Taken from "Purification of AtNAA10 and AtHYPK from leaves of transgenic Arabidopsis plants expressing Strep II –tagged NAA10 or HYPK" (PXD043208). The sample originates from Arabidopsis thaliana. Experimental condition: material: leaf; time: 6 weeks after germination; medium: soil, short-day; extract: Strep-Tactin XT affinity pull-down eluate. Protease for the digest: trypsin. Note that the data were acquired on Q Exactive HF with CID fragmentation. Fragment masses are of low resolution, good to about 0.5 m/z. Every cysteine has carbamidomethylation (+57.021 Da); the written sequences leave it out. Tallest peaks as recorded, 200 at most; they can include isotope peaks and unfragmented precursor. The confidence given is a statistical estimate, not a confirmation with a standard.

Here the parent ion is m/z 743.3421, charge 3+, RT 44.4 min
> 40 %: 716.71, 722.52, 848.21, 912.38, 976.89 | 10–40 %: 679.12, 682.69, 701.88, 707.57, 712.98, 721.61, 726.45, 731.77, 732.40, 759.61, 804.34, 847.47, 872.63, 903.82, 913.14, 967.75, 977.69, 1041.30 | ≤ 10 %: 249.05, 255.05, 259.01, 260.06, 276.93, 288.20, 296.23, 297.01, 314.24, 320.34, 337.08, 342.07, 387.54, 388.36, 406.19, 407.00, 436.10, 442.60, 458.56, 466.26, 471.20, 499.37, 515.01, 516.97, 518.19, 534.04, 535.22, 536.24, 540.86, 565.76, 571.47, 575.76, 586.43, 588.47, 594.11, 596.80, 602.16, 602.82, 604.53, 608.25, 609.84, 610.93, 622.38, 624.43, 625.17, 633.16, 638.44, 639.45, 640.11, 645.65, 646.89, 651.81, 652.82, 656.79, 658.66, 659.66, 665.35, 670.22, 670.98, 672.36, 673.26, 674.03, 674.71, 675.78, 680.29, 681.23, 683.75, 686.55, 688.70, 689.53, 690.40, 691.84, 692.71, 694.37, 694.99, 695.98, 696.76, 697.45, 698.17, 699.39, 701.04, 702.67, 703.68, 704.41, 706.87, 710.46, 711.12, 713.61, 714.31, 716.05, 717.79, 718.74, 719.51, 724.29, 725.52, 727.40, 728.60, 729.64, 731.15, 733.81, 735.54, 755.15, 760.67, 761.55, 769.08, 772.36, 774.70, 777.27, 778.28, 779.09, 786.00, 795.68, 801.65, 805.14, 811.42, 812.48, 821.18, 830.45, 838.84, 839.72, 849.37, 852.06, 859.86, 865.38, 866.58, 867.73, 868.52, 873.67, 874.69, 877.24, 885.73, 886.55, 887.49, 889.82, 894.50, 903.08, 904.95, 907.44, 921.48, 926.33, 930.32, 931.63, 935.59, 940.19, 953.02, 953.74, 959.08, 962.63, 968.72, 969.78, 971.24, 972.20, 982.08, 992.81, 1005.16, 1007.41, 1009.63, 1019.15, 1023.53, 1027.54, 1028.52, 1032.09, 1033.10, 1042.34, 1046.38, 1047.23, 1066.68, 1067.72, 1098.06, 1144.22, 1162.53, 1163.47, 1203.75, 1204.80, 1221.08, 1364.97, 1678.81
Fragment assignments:
- y4, 458.56
- y6, 658.66
- y7, 759.61
- y8, 872.63
- y10, 1066.68
- y10^2, 534.04
- y12^2, 682.69
- y14^2, 804.34
- y17^2, 976.89
- y18^2, 1041.30
- b3, 406.19
- b4, 535.22
- b11^2, 679.12
- b12^2, 735.54
- b13^2, 786.00
- b17^2, 971.24
- b18^2, 1027.54
- y16-H2O^2, 903.08
- y16-NH3^2, 903.82
- y17-H2O^2, 967.75
- b12-H2O^2, 726.45
- y15^2 or b7-H2O, 847.47
- y16^2 or b16-H2O^2, 912.38
- b3 M+1, 407.00
- b4 M+1, 536.24
- y6 M+1, 659.66
- y7 M+1, 760.67
- y8 M+1, 873.67
- y10 M+1, 1067.72
Likeliest peptide: M[Oxidation]EEESNECHGHITSLAVLR - very high
Modified residues: oxidation on M1
Theoretical neutral mass: 2226.9998 Da
Share of listed intensity explained: 36%
Backbone bonds with an ion: 13 of 18
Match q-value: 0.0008
Residues the ladder does not order: N6-E7, C8-H9, G10-H11, S14-L15, A16-V17